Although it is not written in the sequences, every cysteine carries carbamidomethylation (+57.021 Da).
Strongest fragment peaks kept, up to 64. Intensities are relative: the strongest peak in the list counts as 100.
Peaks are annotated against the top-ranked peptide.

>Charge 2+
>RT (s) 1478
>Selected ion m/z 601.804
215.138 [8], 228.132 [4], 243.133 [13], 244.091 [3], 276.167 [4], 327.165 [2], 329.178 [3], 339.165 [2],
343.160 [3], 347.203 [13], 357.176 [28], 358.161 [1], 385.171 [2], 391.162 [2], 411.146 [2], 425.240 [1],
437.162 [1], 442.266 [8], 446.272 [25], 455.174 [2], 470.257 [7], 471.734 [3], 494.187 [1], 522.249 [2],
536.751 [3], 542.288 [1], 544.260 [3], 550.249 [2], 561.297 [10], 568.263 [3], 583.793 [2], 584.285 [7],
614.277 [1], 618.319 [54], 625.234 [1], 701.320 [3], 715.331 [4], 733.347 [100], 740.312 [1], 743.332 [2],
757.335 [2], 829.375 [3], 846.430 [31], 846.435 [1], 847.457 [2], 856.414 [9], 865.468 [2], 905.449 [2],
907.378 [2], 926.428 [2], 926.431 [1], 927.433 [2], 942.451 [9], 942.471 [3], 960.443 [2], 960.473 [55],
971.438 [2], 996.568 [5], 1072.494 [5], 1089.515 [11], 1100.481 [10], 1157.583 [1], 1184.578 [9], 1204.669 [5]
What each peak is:
276.167 → y2
347.203 → y3
446.272 → y4
561.297 → y5
618.319 → y6
733.347 → y7
846.430 → y8
960.473 → y9
1089.515 → y10
243.133 → b2
357.176 → b3
470.257 → b4
757.335 → b7
927.433 → b9
715.331 → y7-H2O
942.471 → y9-H2O
471.734 → y9-H2O 2+
1072.494 → y10-NH3
536.751 → y10-NH3 2+
339.165 → b3-H2O
568.263 → b5-NH3
740.312 → b7-NH3
215.138 → a2
329.178 → a3
442.266 → a4
228.132 → internal-NL
244.091 → internal-EN
343.160 → internal-NLD
Best hit: LENLDGDVATR
Estimated probability: 0.99
Alternative assignments: none
Mods: none
Molecular formula: C49H83N15O20
Calculated mass: 1201.5939 Da
Explained intensity: 80%
Backbone bonds with an ion: 9 of 10
Protein's organism: Caulobacter vibrioides
Observed mass: 1201.593 Da

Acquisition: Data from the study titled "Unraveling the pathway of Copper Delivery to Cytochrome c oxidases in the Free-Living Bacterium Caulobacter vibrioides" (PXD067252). Sample: Caulobacter vibrioides NA1000. The proteins were cleaved with trypsin. Measurements were performed with timsTOF Pro as the instrument.